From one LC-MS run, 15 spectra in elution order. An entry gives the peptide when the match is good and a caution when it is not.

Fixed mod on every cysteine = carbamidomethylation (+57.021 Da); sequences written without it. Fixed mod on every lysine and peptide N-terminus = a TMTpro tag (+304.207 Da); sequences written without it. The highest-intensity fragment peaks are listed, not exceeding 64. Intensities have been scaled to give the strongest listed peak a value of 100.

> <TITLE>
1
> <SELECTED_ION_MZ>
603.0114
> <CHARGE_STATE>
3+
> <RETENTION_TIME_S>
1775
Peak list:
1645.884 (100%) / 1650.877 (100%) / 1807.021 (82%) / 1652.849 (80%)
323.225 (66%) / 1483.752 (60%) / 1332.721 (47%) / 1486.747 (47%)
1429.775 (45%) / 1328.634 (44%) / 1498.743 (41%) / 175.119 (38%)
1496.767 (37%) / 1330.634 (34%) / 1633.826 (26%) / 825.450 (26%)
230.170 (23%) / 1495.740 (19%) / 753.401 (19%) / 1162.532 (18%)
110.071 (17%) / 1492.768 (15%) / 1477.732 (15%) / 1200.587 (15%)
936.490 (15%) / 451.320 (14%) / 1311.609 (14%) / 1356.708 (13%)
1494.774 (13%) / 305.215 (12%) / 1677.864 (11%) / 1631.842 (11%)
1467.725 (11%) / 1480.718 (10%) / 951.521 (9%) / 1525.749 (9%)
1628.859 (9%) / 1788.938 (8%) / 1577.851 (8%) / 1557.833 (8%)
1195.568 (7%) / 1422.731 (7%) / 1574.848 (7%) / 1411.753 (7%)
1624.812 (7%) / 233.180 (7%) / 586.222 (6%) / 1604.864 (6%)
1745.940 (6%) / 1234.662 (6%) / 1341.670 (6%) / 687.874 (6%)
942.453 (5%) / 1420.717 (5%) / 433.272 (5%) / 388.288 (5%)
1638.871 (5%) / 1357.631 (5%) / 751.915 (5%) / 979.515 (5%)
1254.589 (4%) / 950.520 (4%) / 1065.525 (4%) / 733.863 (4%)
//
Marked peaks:
ion	m/z
y1	451.320
y5	942.453
y6++	687.874
b1	433.272
b6	1356.708
p	1807.021
tag ion	305.215
Possible peptides:
1. QKECSDK (good, 90%)
Modified residues: only the fixed ones; Precursor mass error: -0.2 ppm

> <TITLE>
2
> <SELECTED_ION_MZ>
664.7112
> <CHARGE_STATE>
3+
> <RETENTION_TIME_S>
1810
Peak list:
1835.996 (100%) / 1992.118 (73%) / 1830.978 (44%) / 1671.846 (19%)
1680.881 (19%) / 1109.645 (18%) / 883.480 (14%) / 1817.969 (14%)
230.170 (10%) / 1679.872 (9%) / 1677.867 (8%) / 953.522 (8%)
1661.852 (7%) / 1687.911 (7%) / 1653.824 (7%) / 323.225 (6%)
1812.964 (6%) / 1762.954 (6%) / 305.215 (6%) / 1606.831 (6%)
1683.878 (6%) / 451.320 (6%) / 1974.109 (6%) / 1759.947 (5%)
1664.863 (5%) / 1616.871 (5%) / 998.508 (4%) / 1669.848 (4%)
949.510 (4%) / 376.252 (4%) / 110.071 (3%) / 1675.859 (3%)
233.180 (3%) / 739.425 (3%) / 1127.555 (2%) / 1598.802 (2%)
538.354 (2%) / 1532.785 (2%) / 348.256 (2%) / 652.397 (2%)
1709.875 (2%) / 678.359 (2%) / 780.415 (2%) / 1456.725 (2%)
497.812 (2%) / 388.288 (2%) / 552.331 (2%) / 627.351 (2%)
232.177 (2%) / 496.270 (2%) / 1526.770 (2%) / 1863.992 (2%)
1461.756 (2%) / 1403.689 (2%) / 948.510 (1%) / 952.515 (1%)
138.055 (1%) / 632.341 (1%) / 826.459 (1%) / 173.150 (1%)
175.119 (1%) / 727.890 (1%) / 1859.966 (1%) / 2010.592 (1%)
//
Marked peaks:
ion	m/z
y1	451.320
y2	538.354
y3	652.397
y4	739.425
y5	826.459
y6	883.480
y7	998.508
y8	1127.555
y10	1616.871
b1	376.252
b4++	497.812
b5	1109.645
b7++	627.351
b9++	727.890
a1	348.256
p	1992.118
tag ion	305.215
Possible peptides:
1. AGKEDGSSNSK (good, 90%)
Modified residues: only the fixed ones; Precursor mass error: +0.6 ppm

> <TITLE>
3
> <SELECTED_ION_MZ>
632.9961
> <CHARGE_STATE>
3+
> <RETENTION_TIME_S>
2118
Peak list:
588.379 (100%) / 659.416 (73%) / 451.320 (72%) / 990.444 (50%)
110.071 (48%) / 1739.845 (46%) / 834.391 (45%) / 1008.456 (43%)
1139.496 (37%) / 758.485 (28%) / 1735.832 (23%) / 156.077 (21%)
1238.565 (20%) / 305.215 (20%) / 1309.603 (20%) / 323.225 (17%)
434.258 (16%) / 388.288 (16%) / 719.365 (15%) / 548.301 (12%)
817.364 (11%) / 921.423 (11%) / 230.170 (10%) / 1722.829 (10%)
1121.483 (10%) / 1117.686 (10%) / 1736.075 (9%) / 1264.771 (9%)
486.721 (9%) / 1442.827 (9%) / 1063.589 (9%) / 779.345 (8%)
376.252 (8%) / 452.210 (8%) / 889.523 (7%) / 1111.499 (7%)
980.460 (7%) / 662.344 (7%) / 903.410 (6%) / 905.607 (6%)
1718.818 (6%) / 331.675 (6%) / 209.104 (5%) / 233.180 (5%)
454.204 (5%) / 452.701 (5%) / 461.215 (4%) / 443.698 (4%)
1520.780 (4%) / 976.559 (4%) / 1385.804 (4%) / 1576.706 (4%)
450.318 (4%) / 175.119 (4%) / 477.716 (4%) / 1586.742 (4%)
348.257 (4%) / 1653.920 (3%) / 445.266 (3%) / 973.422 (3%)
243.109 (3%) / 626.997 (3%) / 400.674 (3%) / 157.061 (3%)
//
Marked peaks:
ion	m/z
y1	451.320
y2	588.379
y3	659.416
y4	758.485
y5	889.523
y5++	445.266
y6	976.559
y7	1063.589
b1	434.258
b2	548.301
b3	662.344
b4	719.365
b5	834.391
b6	921.423
b7	1008.456
b8	1139.496
b9	1238.565
b10	1309.603
b5-NH3	817.364
b6-H2O	903.410
b7-H2O	990.444
b8-H2O	1121.483
a7	980.460
a8	1111.499
p-H2O+++	626.997
internal AH	209.104
immonium H	110.071
tag ion	305.215
Possible peptides:
1. ENNGDSSMVAHK (firm, 99%)
Modified residues: only the fixed ones; Precursor mass error: +0.4 ppm

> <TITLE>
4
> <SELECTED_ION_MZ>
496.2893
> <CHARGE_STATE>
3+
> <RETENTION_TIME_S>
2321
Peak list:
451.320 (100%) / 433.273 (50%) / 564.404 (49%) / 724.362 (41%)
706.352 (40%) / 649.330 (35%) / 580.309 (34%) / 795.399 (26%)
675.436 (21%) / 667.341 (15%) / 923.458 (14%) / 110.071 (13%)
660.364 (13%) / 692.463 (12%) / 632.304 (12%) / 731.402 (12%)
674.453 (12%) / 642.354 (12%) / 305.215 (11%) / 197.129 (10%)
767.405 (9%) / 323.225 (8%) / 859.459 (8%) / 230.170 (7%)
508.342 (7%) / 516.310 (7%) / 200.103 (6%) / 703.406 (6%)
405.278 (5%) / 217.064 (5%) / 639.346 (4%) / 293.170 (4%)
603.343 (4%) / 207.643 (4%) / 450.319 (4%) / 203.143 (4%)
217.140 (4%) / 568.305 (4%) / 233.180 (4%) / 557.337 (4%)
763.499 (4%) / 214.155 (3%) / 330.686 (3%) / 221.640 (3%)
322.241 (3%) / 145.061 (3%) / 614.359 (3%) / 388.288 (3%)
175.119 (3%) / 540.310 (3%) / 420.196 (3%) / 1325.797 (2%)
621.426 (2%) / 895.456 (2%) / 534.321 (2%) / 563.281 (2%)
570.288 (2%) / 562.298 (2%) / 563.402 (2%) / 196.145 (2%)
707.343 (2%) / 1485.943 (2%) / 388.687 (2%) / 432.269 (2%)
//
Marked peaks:
ion	m/z
y1	451.320
y2	564.404
y3	692.463
y4	763.499
b1	433.273
b2	580.309
b3	667.341
b4	724.362
b5	795.399
b6	923.458
y3-H2O	674.453
y3-NH3	675.436
b2-CH4SO	516.310
b2-H2O	562.298
b2-NH3	563.281
b3-CH4SO	603.343
b3-H2O	649.330
b4-CH4SO	660.364
b4-H2O	706.352
b5-CH4SO	731.402
b6-CH4SO	859.459
a1	405.278
a3	639.346
a5	767.405
internal SG	145.061
internal AQ	200.103
tag ion	305.215
Possible peptides:
1. QM(+15.99)SGAQIK (firm, 99%)
Modified residues: oxidation on M2; Precursor mass error: -0.7 ppm

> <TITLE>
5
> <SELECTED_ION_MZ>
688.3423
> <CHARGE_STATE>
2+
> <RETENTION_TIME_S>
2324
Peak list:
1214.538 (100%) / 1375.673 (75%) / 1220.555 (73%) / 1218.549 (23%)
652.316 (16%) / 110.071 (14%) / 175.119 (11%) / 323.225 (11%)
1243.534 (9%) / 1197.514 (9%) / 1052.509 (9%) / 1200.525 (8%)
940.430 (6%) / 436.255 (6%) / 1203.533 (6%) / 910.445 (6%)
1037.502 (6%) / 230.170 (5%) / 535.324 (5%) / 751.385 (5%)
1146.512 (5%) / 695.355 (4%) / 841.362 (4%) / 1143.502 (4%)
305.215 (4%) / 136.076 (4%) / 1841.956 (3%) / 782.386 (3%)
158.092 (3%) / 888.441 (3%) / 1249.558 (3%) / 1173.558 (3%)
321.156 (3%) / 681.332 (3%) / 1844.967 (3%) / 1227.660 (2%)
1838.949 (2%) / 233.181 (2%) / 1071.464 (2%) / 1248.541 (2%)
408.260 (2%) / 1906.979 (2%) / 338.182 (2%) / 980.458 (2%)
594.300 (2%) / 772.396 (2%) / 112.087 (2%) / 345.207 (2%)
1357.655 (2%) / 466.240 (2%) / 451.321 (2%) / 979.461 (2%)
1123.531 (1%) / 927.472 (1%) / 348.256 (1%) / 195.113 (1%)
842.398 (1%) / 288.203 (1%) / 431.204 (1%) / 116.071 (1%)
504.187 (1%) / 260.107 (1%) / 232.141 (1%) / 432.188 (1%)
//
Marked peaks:
ion	m/z
y1	175.119
y2	338.182
y3	466.240
y4	594.300
y5	681.332
y6	841.362
y7	940.430
b1	436.255
b2	535.324
b3	695.355
b4	782.386
b5	910.445
y1-NH3	158.092
y2-NH3	321.156
a1	408.260
p	1375.673
immonium R-NH3	112.087
immonium Y	136.076
tag ion	305.215
Possible peptides:
1. MVCSQQYR (good, 90%)
Modified residues: only the fixed ones; Precursor mass error: -0.6 ppm

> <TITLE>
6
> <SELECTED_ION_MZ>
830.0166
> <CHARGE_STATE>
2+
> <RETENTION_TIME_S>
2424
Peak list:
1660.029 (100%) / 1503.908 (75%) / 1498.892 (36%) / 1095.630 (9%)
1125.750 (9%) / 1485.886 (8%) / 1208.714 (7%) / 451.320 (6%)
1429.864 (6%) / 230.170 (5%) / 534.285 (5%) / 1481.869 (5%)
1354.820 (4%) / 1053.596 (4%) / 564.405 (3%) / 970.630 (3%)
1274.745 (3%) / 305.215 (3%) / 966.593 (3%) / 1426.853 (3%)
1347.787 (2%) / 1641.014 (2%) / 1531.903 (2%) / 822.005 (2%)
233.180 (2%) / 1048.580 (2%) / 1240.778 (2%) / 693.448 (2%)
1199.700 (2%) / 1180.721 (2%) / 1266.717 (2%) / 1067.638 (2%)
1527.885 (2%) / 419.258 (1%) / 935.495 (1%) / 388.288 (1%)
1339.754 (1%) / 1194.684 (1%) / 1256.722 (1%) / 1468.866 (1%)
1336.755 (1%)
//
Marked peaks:
ion	m/z
y1	451.320
y2	564.405
y3	693.448
y4	1125.750
y5	1240.778
b2	419.258
b3	534.285
b4	966.593
b5	1095.630
b6	1208.714
a5	1067.638
a6	1180.721
tag ion	305.215
Possible peptides:
1. GGDKELK (good, 90%)
Modified residues: only the fixed ones; Precursor mass error: +0.1 ppm

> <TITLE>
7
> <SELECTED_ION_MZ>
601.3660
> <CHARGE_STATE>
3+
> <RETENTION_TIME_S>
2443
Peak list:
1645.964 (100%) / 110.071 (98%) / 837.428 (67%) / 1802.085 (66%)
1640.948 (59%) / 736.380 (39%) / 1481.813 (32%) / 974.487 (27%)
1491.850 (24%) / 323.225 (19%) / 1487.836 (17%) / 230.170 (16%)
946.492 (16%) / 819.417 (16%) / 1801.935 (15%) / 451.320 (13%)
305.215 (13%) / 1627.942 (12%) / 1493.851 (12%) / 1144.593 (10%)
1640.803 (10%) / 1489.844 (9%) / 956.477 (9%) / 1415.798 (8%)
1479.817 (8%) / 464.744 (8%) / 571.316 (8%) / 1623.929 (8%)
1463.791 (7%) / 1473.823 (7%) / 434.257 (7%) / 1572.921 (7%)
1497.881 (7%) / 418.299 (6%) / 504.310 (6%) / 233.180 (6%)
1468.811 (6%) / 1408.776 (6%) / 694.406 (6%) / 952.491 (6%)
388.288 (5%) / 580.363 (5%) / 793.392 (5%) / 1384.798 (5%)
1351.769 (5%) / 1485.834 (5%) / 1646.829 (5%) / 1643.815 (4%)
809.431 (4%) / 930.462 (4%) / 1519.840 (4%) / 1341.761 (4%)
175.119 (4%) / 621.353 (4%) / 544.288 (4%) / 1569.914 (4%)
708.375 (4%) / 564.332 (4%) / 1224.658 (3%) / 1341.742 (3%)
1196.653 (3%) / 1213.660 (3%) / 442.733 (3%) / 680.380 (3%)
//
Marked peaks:
ion	m/z
y1	451.320
y2	580.363
y3	694.406
y5	952.491
y6	1384.798
b1	418.299
b6	1351.769
p	1802.085
tag ion	305.215
Possible peptides:
1. IKEENEK (tentative, 45%)
2. LKEENEK (tentative, 45%)
I/L variants: identical fragment masses.

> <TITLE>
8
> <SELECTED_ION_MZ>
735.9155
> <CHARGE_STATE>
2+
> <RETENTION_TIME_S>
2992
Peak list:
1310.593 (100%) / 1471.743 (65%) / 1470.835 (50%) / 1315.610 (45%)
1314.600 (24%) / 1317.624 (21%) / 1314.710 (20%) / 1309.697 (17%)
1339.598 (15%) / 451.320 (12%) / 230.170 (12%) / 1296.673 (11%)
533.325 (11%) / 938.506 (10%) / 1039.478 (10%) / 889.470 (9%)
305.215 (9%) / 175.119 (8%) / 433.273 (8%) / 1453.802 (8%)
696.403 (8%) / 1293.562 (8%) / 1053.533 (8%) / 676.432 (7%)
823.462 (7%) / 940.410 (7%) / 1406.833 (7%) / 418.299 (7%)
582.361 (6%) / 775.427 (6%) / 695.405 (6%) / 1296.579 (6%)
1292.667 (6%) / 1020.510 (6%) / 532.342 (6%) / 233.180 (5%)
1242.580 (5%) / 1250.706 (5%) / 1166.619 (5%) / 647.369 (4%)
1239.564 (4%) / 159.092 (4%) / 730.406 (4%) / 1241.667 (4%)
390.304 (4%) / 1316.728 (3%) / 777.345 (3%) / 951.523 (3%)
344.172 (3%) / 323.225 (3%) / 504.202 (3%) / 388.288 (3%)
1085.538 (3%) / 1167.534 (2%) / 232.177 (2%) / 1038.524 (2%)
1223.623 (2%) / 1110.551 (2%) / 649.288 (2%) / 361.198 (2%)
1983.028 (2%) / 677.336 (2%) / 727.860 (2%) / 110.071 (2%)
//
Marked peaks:
ion	m/z
y1	451.320
y2	582.361
y3	696.403
y5	938.506
y6	1053.533
b1	418.299
b2	533.325
b3	647.369
b4	775.427
b5	889.470
b6	1020.510
a1	390.304
tag ion	305.215
Possible peptides:
1. LDNQNMK (good, 90%)
Modified residues: only the fixed ones; Precursor mass error: +0.5 ppm
Probably mixed in: QVYQQCWR (2+, m/z 736.38): y1 175.119, y2 361.198, b2 532.342, y4 649.288, b3 695.405, y5 777.345, b4 823.462, y6 940.410, b5 951.523, y7 1039.478

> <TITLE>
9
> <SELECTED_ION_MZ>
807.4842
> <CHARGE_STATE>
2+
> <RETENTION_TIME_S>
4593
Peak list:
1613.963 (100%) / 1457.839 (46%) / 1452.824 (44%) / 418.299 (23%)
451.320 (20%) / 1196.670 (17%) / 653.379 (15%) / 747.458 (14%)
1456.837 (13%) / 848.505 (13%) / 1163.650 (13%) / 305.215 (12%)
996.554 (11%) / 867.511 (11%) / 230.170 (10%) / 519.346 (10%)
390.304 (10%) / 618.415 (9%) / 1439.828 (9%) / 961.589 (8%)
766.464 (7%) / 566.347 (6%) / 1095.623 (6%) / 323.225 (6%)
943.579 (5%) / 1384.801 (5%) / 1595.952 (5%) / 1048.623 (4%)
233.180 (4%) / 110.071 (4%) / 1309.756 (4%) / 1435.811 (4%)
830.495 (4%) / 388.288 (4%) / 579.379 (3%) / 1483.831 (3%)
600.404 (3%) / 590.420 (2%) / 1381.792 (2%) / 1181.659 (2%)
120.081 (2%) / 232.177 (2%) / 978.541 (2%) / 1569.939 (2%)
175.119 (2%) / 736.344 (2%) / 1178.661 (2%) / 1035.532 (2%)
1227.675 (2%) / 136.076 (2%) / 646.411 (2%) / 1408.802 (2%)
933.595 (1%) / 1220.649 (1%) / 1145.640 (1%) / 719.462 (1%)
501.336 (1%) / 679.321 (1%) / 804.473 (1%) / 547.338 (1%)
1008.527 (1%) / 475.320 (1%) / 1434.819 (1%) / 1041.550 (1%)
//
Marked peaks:
ion	m/z
y1	451.320
y2	566.347
y3	653.379
y4	766.464
y5	867.511
y6	996.554
y7	1095.623
y8	1196.670
b1	418.299
b2	519.346
b3	618.415
b4	747.458
b5	848.505
b6	961.589
b7	1048.623
b8	1163.650
y6-H2O	978.541
y8-H2O	1178.661
b2-H2O	501.336
b3-H2O	600.404
b5-H2O	830.495
b6-H2O	943.579
b8-H2O	1145.640
a1	390.304
a3	590.420
a4	719.462
a6	933.595
p	1613.963
tag ion	305.215
Possible peptides:
1. ITVETLSDK (firm, 99%)
Modified residues: only the fixed ones; Precursor mass error: +0.3 ppm

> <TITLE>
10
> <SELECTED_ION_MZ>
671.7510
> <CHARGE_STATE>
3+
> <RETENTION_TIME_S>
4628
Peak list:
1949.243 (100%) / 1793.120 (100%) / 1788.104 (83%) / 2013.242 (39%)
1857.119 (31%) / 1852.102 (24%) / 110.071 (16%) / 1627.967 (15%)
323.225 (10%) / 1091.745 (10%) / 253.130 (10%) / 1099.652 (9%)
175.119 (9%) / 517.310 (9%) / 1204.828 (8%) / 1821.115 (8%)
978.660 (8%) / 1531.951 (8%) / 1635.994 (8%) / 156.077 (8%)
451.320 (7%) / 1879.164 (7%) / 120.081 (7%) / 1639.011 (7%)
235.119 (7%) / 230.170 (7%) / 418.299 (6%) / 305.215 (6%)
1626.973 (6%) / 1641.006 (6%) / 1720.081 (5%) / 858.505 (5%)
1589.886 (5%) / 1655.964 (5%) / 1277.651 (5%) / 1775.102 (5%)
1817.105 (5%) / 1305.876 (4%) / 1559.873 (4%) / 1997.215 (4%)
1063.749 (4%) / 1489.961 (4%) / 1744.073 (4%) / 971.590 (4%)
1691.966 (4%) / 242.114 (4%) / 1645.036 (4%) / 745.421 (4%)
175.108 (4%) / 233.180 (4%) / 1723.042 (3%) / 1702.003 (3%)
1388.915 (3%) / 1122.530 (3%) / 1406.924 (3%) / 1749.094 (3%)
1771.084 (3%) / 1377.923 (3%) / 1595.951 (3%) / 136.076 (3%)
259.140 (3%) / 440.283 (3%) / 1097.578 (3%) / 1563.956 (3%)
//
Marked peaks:
ion	m/z
y1	175.119
y12	1595.951
b1	418.299
b4	978.660
b5	1091.745
b6	1204.828
b7	1305.876
b8	1406.924
y2-NH3	259.140
y7-CH4SO	745.421
y8-CH4SO	858.505
y9-CH4SO	971.590
y11-CH4SO	1099.652
y12-CH4SO	1531.951
b8-H2O	1388.915
b9-CH4SO	1489.961
b11-H2O	1720.081
b12-H2O	1821.115
a5	1063.749
p	2013.242
tag ion	305.215
Possible peptides:
1. LKGAILTTM(+15.99)LATR (good, 90%)
Modified residues: oxidation on M9; Precursor mass error: -0.1 ppm

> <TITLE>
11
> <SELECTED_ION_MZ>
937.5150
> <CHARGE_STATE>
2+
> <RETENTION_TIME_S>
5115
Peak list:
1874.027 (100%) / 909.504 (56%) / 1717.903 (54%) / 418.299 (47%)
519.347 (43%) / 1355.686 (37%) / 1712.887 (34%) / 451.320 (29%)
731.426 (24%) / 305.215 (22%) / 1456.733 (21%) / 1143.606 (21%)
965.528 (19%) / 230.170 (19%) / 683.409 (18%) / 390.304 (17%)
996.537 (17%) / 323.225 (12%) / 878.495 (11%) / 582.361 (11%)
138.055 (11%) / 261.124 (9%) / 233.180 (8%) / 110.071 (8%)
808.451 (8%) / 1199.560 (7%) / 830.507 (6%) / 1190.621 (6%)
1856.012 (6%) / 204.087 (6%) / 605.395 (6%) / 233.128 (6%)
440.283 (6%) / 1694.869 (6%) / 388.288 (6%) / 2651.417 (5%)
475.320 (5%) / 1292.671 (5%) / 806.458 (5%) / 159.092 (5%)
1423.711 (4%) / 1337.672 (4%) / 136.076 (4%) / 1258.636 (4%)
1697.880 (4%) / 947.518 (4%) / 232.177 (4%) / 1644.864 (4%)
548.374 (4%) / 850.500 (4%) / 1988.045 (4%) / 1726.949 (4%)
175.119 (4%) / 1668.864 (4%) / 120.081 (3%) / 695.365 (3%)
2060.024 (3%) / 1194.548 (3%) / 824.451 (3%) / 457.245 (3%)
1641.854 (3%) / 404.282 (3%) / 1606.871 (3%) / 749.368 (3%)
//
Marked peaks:
ion	m/z
y1	451.320
y2	582.361
y3	683.409
y5	909.504
y6	996.537
y7	1143.606
y8	1258.636
y9	1355.686
y10	1456.733
b1	418.299
b2	519.347
b4	731.426
b5	878.495
b6	965.528
b9	1292.671
b10	1423.711
y9-H2O	1337.672
b6-H2O	947.518
a1	390.304
a5	850.500
p	1874.027
immonium F	120.081
tag ion	305.215
Possible peptides:
1. ITPDFSPETMK (firm, 99%)
Modified residues: only the fixed ones; Precursor mass error: +0.1 ppm

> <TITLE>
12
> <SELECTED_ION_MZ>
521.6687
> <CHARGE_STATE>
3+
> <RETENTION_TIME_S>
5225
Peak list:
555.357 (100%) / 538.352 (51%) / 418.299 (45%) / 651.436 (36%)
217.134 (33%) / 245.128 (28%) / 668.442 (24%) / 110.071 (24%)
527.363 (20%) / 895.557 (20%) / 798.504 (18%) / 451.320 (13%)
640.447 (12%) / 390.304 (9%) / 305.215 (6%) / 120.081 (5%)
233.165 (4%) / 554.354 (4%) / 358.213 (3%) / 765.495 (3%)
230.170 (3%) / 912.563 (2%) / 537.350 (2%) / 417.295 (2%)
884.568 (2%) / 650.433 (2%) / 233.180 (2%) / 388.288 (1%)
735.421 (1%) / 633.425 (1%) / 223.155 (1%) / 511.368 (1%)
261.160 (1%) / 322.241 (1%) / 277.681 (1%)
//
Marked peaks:
ion	m/z
y1	451.320
y2	538.352
y3	651.436
y4	798.504
y5	895.557
b1	418.299
b2	555.357
b3	668.442
b4	765.495
b5	912.563
y3-H2O	633.425
b2-H2O	537.350
b3-H2O	650.433
a1	390.304
a2	527.363
a3	640.447
a5	884.568
internal PF-CO	217.134
internal FI-CO	233.165
internal PF	245.128
internal FI	261.160
internal IPF	358.213
immonium H	110.071
immonium F	120.081
tag ion	305.215
Possible peptides:
1. IHIPFISK (firm, 99%)
Modified residues: only the fixed ones; Precursor mass error: +0.1 ppm

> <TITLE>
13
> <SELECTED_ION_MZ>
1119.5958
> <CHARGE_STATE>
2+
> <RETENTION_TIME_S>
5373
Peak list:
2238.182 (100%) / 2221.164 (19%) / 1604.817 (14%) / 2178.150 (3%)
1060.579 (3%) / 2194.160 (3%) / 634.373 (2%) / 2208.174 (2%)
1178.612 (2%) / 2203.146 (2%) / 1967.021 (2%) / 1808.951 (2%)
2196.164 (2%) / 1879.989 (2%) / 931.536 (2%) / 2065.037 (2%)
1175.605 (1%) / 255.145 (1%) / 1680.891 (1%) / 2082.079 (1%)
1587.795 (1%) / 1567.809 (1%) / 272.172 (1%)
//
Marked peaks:
ion	m/z
y2	272.172
y8	931.536
y9	1060.579
y10	1175.605
y13	1604.817
b3	634.373
b7	1178.612
b10	1567.809
b11	1680.891
b12	1808.951
b13	1879.989
b14	1967.021
y2-NH3	255.145
y13-NH3	1587.795
p	2238.182
Possible peptides:
1. TLDSWRDEFLIQASPR (firm, 99%)
Modified residues: only the fixed ones; Precursor mass error: +0.2 ppm

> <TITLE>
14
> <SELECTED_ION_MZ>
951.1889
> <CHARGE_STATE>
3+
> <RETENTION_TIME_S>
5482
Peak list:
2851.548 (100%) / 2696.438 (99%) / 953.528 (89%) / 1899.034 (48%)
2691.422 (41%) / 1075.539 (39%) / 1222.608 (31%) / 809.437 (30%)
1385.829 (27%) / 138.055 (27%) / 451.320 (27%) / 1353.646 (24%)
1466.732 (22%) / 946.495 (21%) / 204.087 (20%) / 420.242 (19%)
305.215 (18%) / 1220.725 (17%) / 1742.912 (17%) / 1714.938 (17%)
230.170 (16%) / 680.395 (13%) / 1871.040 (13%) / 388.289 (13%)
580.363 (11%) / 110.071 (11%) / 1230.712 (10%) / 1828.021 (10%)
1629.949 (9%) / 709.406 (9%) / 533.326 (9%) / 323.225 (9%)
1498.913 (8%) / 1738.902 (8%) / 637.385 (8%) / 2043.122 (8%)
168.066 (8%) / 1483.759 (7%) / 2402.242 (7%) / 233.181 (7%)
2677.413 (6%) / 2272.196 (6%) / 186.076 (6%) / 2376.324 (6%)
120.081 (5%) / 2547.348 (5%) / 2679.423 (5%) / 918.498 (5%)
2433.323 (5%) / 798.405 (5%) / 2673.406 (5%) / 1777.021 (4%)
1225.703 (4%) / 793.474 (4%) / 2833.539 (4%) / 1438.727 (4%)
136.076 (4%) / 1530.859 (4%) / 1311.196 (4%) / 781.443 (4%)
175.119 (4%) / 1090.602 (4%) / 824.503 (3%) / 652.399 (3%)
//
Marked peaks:
ion	m/z
y1	451.320
y2	580.363
y3	709.406
y5	953.528
y6	1385.829
y7	1498.913
y8	1629.949
y9	1777.021
y11	2043.122
b1	420.242
b2	533.326
b3	680.395
b4	809.437
b5	946.495
b6	1075.539
b7	1222.608
b8	1353.646
b9	1466.732
b10	1899.034
b13	2272.196
a3	652.399
a4	781.443
a5	918.498
a9	1438.727
a10	1871.040
p	2851.548
internal FMIK	824.503
immonium H	110.071
immonium F	120.081
tag ion	305.215
Possible peptides:
1. DLFEHEFMIKPFEEK (firm, 99%)
Modified residues: only the fixed ones; Precursor mass error: +0.0 ppm

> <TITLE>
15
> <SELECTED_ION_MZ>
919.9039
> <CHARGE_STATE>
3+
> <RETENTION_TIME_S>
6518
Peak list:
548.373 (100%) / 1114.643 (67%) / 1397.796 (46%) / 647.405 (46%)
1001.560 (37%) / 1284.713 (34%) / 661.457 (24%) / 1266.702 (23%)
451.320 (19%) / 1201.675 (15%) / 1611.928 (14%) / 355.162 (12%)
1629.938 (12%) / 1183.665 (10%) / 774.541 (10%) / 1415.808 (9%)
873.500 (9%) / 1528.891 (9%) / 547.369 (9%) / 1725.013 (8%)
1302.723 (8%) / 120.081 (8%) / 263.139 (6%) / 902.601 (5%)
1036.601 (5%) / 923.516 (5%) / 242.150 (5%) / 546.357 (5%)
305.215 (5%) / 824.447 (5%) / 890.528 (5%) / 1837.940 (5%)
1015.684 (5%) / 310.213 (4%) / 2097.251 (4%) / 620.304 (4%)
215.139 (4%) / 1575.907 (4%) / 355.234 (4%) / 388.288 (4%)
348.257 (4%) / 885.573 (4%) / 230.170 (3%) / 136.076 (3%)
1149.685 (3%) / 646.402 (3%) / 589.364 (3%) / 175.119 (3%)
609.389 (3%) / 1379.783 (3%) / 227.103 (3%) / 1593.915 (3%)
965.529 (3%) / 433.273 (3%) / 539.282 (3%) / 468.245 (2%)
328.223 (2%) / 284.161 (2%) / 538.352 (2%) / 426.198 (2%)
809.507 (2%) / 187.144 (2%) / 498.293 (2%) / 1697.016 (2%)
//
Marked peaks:
ion	m/z
y1	451.320
y2	548.373
y3	661.457
y4	774.541
y5	902.601
y6	1015.684
b1	433.273
b2	546.357
b3	647.405
b5	873.500
b6	1001.560
b7	1114.643
b8	1201.675
b9	1302.723
b10	1415.808
b11	1528.891
b12	1629.938
b16	2097.251
y5-NH3	885.573
b8-H2O	1183.665
b9-H2O	1284.713
b10-H2O	1397.796
b12-H2O	1611.928
b13-H2O	1725.013
internal LT-CO	187.144
internal LT	215.139
internal PE	227.103
internal QL	242.150
internal TLL-H2O	310.213
internal TLL	328.223
internal PEQ	355.162
internal LLQ	355.234
internal PEQL	468.245
tag ion	305.215
Possible peptides:
1. QLTPEQLSTLLTLLQLLPK (firm, 99%)
Modified residues: only the fixed ones; Precursor mass error: -0.5 ppm

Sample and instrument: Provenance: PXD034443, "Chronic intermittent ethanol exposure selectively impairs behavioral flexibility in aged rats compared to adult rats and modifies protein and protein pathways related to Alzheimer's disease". Derived from Rattus norvegicus. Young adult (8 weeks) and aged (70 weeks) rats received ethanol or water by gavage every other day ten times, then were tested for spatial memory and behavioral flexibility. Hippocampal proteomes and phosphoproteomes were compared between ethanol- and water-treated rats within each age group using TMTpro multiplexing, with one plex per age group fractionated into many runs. Sample conditions: material: hippocampus; time: young adult (8 weeks old at start); tmt mix: ethanol gavage and water gavage rats; fraction: 4. The protease here was trypsin. Recorded on Q Exactive HF.